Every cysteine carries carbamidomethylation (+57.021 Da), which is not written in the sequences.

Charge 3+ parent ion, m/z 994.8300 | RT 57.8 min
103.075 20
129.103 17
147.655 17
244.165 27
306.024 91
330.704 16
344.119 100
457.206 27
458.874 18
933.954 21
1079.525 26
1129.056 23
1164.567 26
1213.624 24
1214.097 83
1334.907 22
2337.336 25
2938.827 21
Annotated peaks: {"y1-H2O": 129.103, "b3": 344.119, "b4": 457.206, "y19 2+": 1079.525, "y20 2+": 1129.056, "y21 2+": 1164.567, "y10": 1213.624, "y22 2+": 1214.097}
Top candidate: NNDLVVAVNGESVETLDHDSVVEMIRK
Confidence: very likely, 90%
Other candidates: none found
Calculated monoisotopic mass: 2981.4764 Da; Precursor mass error: -2.8 ppm; Share of listed intensity explained: 54%; Backbone bonds with an ion: 7 of 26; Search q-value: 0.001; Precursor neutral mass: 2981.468 Da

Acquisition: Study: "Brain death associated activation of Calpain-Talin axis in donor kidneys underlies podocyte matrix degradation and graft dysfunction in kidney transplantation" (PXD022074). Sample origin: Homo sapiens. The sample: run type: fraction series; material: kidney cortex biopsy, pooled; fraction: gel slice 11. Proteins were subjected to digestion with trypsin. Data were collected on Q Exactive HF.